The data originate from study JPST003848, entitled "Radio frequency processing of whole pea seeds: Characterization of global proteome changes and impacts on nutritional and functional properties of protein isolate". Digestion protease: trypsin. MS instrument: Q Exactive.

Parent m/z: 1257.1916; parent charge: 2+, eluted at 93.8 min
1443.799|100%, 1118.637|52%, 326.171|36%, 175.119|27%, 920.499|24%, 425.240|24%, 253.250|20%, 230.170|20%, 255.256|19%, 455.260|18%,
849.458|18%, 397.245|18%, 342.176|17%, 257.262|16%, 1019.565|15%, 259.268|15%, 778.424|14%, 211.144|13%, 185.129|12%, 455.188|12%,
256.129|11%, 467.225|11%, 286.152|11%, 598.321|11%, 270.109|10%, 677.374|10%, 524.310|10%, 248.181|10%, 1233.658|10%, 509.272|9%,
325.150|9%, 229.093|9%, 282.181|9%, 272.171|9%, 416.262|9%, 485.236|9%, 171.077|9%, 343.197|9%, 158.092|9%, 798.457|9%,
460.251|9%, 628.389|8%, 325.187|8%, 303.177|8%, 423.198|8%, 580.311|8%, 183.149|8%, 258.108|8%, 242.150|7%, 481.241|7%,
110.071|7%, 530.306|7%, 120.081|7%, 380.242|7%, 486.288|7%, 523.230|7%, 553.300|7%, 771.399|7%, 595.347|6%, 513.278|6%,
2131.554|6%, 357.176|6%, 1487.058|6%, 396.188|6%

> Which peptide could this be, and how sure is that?
LAGTSSVINNLPLDVVAATFNLQR
Confidence in the match: 99%

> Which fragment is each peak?
| m/z | ion |
|---|---|
| 120.081 | imm. F |
| 158.092 | y1-NH3 |
| 175.119 | y1 |
| 183.149 | internal LP-CO |
| 185.129 | b2 |
| 211.144 | internal LP |
| 229.093 | internal NN |
| 242.150 | b3 |
| 286.152 | y2-NH3 |
| 303.177 | y2 |
| 325.187 | b4-H2O |
| 326.171 | internal PLD |
| 342.176 | internal INN |
| 343.197 | b4 |
| 416.262 | y3 |
| 425.240 | internal PLDV |
| 455.260 | internal INNL |
| 513.278 | y4-NH3 |
| 524.310 | internal PLDVV |
| 530.306 | y4 |
| 595.347 | internal PLDVVA |
| 598.321 | b7-H2O |
| 677.374 | y5 |
| 778.424 | y6 |
| 849.458 | y7 |
| 920.499 | y8 |
| 1019.565 | y9 |
| 1118.637 | y10 |
| 1233.658 | y11 |
| 1443.799 | y13 |

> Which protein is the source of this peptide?
Legumin A2 (LEGA2, P15838, Pisum sativum), residues 470 to 493; number of other genes with the same peptide: 4.

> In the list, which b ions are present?
b2, b3 and b4.

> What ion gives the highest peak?
The peak at m/z 1443.799 is assigned to y13, which represents the last 13 residues (PLDVVAATFNLQR), charge 1+.

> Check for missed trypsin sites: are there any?
None.